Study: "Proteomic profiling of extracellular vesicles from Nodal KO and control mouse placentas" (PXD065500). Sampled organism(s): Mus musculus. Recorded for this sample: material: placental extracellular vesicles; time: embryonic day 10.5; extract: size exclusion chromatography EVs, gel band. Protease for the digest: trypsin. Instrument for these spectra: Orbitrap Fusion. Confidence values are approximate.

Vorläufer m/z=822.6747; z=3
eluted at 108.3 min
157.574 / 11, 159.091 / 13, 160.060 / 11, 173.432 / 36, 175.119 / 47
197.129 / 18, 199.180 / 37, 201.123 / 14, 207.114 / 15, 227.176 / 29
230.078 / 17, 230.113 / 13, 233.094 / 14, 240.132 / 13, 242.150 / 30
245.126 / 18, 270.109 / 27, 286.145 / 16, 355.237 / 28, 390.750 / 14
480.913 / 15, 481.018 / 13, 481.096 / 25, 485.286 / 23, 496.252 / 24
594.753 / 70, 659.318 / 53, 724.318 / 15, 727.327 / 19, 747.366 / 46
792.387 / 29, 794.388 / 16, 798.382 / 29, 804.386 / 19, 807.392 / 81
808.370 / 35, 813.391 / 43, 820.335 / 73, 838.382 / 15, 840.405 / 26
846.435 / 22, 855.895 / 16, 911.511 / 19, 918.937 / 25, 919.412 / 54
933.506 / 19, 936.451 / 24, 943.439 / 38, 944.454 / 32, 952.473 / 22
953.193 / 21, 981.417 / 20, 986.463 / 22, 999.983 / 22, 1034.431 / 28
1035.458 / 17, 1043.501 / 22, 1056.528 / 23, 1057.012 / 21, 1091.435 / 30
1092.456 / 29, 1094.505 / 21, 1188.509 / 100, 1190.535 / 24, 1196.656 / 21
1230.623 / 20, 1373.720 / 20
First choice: FSTM[+15.9949]PFLYC[+58.0055]NPGDVC[+58.0055]YYASR (probable)
From protein: Collagen alpha-2(IV) chain (Col4a2, P08122) | Residues: 1536-1555 | Species: Mus musculus
Annotated peaks: 175.119: y1, 207.114: a2, 245.126: y2-NH3, 270.109: internal-PGD, 496.252: y4, 594.753: y10++, 659.318: y5, 727.327: b6, 820.335: y6, 840.405: b7, 919.412: y7, 1034.431: y8, 1091.435: y9, 1092.456: y9 isotope, 1188.509: y10